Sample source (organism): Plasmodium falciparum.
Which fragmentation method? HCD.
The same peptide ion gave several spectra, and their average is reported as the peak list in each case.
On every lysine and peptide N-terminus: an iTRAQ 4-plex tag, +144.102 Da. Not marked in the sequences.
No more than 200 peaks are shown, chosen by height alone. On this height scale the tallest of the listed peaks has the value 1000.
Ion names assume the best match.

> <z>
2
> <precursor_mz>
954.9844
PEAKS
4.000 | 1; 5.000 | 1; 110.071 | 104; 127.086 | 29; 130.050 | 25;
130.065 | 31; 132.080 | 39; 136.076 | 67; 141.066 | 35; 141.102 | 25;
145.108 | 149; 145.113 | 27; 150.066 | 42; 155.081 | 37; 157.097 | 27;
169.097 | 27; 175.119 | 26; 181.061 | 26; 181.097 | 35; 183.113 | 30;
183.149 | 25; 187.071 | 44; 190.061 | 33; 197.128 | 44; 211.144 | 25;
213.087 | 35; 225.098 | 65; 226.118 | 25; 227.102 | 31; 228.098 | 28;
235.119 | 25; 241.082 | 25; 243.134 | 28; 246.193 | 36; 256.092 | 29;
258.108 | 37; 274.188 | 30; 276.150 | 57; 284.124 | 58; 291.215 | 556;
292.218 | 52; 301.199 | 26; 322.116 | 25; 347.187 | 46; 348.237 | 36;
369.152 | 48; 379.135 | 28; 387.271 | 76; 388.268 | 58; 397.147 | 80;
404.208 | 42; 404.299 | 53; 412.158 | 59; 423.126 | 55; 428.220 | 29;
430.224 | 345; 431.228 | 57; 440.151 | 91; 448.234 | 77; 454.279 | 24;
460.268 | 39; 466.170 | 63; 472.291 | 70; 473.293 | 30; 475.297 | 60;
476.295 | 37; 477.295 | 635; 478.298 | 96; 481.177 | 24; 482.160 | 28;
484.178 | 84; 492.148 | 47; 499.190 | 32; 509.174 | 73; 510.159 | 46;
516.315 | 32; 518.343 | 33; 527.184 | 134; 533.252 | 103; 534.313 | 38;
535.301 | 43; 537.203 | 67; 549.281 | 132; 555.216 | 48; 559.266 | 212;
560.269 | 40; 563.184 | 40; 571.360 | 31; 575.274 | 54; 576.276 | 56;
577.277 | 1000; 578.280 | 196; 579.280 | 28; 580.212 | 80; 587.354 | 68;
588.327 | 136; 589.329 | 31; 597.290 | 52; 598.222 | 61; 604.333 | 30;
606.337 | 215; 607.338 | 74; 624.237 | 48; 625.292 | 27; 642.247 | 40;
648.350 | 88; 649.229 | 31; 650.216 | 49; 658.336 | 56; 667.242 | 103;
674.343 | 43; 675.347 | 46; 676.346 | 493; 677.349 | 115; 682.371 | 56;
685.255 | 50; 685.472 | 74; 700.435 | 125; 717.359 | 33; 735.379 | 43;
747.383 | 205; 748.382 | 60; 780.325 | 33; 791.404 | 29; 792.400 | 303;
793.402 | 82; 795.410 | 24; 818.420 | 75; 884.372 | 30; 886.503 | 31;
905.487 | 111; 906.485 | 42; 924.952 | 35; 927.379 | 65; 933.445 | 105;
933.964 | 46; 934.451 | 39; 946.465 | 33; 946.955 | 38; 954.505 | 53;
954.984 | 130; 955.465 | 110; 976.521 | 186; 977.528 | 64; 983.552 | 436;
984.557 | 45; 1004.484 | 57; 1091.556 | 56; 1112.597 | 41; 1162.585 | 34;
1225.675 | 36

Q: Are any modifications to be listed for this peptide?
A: Negative.

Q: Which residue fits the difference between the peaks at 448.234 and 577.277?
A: Here the gap is 129.043, a match for glutamate (E) with its residue mass of 129.043.

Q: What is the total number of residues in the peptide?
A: 15 residues long.

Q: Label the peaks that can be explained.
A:
291.22	y1 +K
477.30	y2 +W
606.34	y3 +E
735.38	y4 +E
792.40	y5 +G
905.49	y6 +L
976.52	y7 +A
1091.56	y8 +D
1162.59	y9 +A
276.15	b1 +M
347.19	b2 +A
448.23	b3 +T
577.28	b4 +E
676.35	b5 +V
747.38	b6 +A
818.42	b7 +A
933.45	b8 +D
1004.48	b9 +A
274.19	y1-NH3
460.27	y2-NH3
588.33	y3-H2O
717.36	y4-H2O
430.22	b3-H2O
559.27	b4-H2O
658.34	b5-H2O
549.28	a4
648.35	a5
946.47	precursor-NH3++
954.98	precursor++
187.07	AD internal
258.11	AAD internal
145.11	whole tag
292.22	y1 M+1
431.23	b3-H2O M+1
478.30	y2 M+1
560.27	b4-H2O M+1
578.28	b4 M+1
579.28	b4 M+2
589.33	y3-H2O M+1
607.34	y3 M+1
677.35	b5 M+1
748.38	b6 M+1
793.40	y5 M+1
906.49	y6 M+1
934.45	b8 M+1
946.96	precursor-NH3++ M+1
977.53	y7 M+1

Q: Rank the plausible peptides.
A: MATEVAADALGEEWK
Chance of being right: 0.99

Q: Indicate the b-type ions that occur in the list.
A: b1, b2, b3, b4, b5, b6, b7, b8 and b9.